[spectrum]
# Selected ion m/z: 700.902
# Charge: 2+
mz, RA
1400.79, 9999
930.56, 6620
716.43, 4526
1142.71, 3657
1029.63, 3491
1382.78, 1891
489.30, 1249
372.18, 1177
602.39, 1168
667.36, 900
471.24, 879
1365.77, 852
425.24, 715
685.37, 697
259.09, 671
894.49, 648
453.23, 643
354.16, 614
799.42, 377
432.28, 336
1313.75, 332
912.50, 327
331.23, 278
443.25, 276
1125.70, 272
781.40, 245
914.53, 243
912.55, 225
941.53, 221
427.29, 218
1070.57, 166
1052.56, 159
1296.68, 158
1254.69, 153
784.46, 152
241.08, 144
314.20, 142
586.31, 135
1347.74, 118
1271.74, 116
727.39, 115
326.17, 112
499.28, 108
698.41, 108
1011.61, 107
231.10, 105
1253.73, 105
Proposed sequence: EELVK(hib)NLGTIAK (confidence 90%)
Modified residues: hydroxyisobutyrylation on K5
Formula: C62H109N15O21
Calculated mass: 1399.7922 Da
Bonds covered: 10 of 11
Source protein: Endoplasmin (Hsp90b1, P08113)
Location: 157-168
Taxon: Mus musculus
Order not shown by the fragments: I10-A11
Annotated peaks: 231.10 [a(2)]; 241.08 [b(2)-H2O]; 259.09 [b(2)]; 314.20 [y(3)-NH3]; 331.23 [y(3)]; 354.16 [b(3)-H2O]; 372.18 [b(3)]; 427.29 [internal-LVK(hib)]; 432.28 [y(4)]; 443.25 [a(4)]; 453.23 [b(4)-H2O]; 471.24 [b(4)]; 489.30 [y(5)]; 499.28 [internal-K(hib)NLG]; 602.39 [y(6)]; 667.36 [b(5)-H2O]; 685.37 [b(5)]; 698.41 [y(7)-H2O]; 716.43 [y(7)]; 781.40 [b(6)-H2O]; 799.42 [b(6)]; 894.49 [b(7)-H2O]; 912.50 [b(7)]; 912.55 [y(8)-H2O]; 930.56 [y(8)]; 1011.61 [y(9)-H2O]; 1029.63 [y(9)]; 1052.56 [b(9)-H2O]; 1070.57 [b(9)]; 1142.71 [y(10)]; 1253.73 [y(11)-H2O]; 1254.69 [b(11)]; 1271.74 [y(11)]; 1400.79 [precursor]

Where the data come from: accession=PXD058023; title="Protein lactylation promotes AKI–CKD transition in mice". Species sampled: Mus musculus. The sample: material: kidney. The peptides result from digestion with trypsin. Which instrument? timsTOF Pro. Fragment m/z values are singly charged equivalents where a charge could be assigned, and as recorded otherwise.